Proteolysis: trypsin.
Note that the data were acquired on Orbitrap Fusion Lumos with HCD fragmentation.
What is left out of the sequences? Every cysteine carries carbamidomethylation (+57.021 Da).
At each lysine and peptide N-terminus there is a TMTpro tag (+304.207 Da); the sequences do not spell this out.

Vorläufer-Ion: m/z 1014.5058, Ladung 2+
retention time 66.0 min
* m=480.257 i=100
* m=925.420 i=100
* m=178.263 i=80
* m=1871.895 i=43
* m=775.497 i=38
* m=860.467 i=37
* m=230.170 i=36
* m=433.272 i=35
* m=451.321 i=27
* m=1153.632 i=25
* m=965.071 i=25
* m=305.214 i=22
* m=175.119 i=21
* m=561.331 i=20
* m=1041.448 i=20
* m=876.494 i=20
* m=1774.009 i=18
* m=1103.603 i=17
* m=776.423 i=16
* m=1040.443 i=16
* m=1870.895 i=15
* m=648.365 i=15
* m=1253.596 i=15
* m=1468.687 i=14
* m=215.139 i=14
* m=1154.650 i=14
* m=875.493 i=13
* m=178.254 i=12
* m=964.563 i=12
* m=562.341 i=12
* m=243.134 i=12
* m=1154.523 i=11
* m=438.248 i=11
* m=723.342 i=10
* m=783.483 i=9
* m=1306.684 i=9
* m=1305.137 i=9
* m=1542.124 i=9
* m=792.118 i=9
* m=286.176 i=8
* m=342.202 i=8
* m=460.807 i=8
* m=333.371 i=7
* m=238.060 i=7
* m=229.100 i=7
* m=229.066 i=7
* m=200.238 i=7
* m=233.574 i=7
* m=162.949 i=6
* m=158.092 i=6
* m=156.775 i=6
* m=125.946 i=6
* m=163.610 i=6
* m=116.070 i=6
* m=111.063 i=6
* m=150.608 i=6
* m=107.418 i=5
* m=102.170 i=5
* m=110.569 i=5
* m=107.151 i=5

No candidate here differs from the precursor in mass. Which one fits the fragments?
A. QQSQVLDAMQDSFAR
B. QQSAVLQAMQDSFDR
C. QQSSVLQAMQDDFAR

QQSQVLDAMQDSFAR, choice A. Compare the matched b and y ions: 11 for A, 4 for B and 4 for C.

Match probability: 90%
Ions assigned: 158.09 (y1-NH3), 175.12 (y1), 305.21 (whole tag), 433.27 (b1), 480.26 (y4), 561.33 (b2), 648.37 (b3), 723.34 (y6), 776.42 (b4), 875.49 (b5), 925.42 (y8), 1040.44 (y9), 1041.45 (y9 M+1), 1103.60 (b7)